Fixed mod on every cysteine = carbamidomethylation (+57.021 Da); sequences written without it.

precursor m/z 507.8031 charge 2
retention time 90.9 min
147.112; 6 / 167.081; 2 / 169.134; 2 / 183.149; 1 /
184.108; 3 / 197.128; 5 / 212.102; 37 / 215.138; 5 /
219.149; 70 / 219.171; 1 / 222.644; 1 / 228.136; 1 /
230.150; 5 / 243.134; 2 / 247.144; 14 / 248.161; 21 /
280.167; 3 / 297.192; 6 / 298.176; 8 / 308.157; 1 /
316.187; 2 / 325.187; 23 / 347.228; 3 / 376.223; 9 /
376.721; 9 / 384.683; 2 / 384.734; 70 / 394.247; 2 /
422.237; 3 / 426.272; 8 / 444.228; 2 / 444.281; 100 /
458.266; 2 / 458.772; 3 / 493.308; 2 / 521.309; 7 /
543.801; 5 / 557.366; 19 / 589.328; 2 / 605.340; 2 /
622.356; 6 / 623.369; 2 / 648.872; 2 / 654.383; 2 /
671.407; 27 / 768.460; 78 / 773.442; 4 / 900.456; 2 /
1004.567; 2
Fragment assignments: y1 = 147.112 | y2 = 248.161 | y3 = 347.228 | y4 = 444.281 | y4^2 = 222.644 | y5 = 557.366 | y6 = 671.407 | y7 = 768.460 | y7^2 = 384.734 | y8^2 = 458.266 | b2 = 247.144 | y2-H2O = 230.150 | y4-H2O = 426.272 | y6-NH3 = 654.383 | y7-NH3^2 = 376.223 | a2 = 219.149 | PV-CO internal = 169.134 | PN-CO internal = 184.108 | PV internal = 197.128 | PN internal = 212.102 | NI internal = 228.136 | PVT-H2O internal = 280.167 | PVT internal = 298.176 | PNI internal = 325.187 | PNIP internal = 422.237 | PNIPV internal = 521.309 | PNIPVT internal = 622.356
Assignment: VFPNIPVTK
Confidence: very strong
Mass error: +0.7 ppm | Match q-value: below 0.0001 | Organism: Bdellovibrio bacteriovorus

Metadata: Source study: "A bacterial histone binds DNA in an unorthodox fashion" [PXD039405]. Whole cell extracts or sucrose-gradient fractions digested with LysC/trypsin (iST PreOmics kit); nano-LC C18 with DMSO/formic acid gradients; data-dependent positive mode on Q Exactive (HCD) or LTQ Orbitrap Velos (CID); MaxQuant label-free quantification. Recorded for this sample: organism: Bdellovibrio bacteriovorus; material: cells; extract: whole cell extract; method: Q Exactive, HCD, 120 min gradient. The proteins were cleaved with trypsin. MS/MS fragmentation: HCD.